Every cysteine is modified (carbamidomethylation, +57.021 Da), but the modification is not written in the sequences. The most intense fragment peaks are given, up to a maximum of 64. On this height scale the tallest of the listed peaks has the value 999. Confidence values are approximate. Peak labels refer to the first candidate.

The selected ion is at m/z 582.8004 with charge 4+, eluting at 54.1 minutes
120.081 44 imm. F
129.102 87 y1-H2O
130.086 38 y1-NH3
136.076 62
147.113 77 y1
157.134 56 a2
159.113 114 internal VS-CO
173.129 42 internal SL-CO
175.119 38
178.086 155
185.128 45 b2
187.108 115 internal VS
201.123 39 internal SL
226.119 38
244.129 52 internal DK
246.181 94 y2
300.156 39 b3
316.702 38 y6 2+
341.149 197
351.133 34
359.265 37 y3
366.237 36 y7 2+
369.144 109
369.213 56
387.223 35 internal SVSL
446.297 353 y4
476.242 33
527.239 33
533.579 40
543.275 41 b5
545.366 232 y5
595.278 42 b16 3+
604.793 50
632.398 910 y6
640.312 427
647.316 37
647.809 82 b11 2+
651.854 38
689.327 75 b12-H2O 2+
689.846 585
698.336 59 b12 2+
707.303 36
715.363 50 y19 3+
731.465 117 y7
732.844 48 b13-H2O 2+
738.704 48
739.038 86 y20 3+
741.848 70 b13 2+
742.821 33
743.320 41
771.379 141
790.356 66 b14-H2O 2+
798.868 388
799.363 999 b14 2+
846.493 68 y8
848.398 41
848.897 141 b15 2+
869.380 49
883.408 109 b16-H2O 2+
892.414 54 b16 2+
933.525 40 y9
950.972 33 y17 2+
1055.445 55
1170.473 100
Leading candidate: IADKN[Deamidated]ADDRFFTSDVSVSLVK (prob. 98%)
Chemical formula: C102H162N26O36 | Theoretical neutral mass: 2327.1645 Da | Mass error: +3.4 ppm | Explained intensity: 62% | Cleavages seen: 15 of 20 | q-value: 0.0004 | Source protein: Condensin complex subunit dpy-26 (dpy-26, G5EGE9) | Location: 305-325 | Taxon: Caenorhabditis elegans | Order not fixed by the main ion series: A6-F11

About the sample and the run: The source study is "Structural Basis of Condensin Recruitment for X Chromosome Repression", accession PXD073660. The analysed material came from Caenorhabditis elegans. Recorded for this sample: treatment: BS3 cross-linking; dose: 0.5 mM BS3; extract: in-gel trypsin digest of cross-linked bands. Digest: trypsin. Spectra from Orbitrap Ascend.